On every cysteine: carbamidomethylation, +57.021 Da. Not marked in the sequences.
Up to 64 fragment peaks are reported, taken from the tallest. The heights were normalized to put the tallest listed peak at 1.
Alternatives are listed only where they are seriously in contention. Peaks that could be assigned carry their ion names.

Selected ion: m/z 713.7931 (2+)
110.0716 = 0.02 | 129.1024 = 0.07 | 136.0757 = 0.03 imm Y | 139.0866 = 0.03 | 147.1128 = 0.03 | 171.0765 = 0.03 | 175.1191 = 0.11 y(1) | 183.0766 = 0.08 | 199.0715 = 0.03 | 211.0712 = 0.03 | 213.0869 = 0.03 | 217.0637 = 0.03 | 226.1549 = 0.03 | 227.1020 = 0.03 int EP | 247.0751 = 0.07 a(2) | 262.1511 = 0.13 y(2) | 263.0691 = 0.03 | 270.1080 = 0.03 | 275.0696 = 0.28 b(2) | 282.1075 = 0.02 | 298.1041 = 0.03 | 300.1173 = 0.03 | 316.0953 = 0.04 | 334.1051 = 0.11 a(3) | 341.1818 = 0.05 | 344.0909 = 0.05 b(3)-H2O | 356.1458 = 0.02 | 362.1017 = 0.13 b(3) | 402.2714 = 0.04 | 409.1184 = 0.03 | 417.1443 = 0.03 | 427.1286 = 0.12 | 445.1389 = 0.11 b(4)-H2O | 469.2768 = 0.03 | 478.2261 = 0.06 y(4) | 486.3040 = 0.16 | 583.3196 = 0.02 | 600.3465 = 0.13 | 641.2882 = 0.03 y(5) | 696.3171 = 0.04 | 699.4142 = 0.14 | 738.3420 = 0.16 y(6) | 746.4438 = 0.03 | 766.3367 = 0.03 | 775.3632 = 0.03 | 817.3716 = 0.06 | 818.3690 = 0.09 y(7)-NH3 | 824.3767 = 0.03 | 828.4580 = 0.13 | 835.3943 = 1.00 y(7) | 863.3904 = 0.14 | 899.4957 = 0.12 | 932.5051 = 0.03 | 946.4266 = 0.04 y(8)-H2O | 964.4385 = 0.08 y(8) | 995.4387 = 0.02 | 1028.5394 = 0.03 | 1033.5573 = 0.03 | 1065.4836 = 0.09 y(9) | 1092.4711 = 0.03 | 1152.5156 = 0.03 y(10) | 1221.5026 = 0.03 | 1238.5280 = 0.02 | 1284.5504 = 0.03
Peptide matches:
1) (fo)-MDSTEPPYSESR (85%)
Modifications: formylation on the N-terminus; Chemical formula: C58H87N15O25S; Precursor mass error: -0.1 ppm; Share of listed intensity explained: 54%; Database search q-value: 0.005; Stretches of unproven order: M1-D2, S9-E10

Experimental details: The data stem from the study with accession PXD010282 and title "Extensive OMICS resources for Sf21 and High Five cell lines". Organisms in this study: Spodoptera frugiperda and Trichoplusia ni. Sample details: strain: Sf21; material: cells; extract: tryptic peptides, high pH reversed-phase prefractionated; method: MaxQuant Andromeda peak list, HCD FTMS. Digested with trypsin. Charge deconvolution was applied to those fragments whose charge was readable.